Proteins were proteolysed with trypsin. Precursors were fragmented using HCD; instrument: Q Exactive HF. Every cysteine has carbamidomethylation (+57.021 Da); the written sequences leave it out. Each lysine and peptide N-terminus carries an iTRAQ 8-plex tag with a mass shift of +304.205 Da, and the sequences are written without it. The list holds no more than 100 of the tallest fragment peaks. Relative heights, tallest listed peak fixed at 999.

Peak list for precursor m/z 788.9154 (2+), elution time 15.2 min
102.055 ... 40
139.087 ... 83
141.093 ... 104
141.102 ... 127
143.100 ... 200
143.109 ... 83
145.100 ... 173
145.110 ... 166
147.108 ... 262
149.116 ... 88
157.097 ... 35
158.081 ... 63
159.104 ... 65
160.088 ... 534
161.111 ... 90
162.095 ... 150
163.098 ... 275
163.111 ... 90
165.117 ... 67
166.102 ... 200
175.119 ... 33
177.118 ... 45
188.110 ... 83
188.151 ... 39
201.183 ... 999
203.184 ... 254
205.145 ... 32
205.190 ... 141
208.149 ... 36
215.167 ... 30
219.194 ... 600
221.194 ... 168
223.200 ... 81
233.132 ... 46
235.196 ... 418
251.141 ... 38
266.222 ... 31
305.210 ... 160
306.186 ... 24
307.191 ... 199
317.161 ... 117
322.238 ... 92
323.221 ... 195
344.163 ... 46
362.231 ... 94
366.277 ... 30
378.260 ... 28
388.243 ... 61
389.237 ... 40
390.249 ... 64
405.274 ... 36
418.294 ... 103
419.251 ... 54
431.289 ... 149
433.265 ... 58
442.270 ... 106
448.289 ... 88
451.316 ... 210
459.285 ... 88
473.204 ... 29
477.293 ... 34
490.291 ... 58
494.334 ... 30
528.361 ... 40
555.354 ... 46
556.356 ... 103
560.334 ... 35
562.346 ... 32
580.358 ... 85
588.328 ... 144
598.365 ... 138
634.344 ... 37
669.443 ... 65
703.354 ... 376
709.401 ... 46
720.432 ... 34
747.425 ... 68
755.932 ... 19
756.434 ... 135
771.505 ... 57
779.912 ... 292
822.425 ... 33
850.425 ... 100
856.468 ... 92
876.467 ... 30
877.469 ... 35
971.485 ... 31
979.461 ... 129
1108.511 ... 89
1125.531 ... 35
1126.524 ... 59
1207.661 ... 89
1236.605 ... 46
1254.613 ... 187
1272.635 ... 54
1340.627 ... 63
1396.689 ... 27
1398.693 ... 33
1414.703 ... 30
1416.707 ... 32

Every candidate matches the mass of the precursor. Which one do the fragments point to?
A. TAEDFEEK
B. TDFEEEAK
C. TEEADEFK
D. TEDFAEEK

It is A, TAEDFEEK.

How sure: confident, 98%
Annotation: 451.316 is y1; 580.358 is y2; 709.401 is y3; 856.468 is y4; 971.485 is y5; 477.293 is b2; 1126.524 is b7; 562.346 is y2-H2O; 459.285 is b2-H2O; 588.328 is b3-H2O; 703.354 is b4-H2O; 850.425 is b5-H2O; 979.461 is b6-H2O; 1108.511 is b7-H2O; 378.260 is a1; 779.912 is prec-H2O++; 102.055 is imm. E; 305.210 is cleaved tag